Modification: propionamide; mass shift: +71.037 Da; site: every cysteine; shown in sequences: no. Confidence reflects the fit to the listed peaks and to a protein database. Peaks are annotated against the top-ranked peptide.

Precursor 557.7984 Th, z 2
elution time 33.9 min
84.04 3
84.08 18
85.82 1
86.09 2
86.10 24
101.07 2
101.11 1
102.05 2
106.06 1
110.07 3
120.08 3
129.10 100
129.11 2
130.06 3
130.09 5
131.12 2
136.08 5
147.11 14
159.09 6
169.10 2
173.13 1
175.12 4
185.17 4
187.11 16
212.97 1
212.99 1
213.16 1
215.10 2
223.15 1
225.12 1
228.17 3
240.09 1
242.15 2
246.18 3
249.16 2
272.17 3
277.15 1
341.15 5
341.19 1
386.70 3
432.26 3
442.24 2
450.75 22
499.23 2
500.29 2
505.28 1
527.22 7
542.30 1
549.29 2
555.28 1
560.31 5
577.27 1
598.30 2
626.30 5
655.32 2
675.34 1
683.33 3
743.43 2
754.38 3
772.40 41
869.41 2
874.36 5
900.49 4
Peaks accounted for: immonium Q-NH3 = 84.04, immonium K-NH3 = 84.08, immonium Q = 101.07, immonium K = 101.11, y1-H2O = 129.10, y1-NH3 = 130.09, y1 = 147.11, immonium W = 159.09, a2 = 187.11, b2 = 215.10, y2-H2O = 228.17, y2 = 246.18, int(PDQ) = 341.15, y6 2+ = 386.70, y3 = 432.26, y7-NH3 2+ = 442.24, y7 2+ = 450.75, y8 2+ = 500.29, int(PDQW) = 527.22, parent-NH3 2+ = 549.29, b5 = 555.28, y4 = 560.31, y5 = 675.34, b6 = 683.33, y6-H2O = 754.38, y6 = 772.40, b7 = 869.41, y7 = 900.49
Match: DVKPDQWVK, probability 99%
Modifications: none; Organism: Bos taurus; Precursor neutral mass: 1113.582 Da

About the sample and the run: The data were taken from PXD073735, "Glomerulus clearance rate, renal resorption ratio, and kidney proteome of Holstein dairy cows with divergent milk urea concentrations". This sample is of Bos taurus origin. Sample details: strain: German Holstein; material: kidney cortex and medulla; medium: total mixed ration, 15% crude protein. Protease for the digest: trypsin. Acquisition instrument: Q Exactive HF.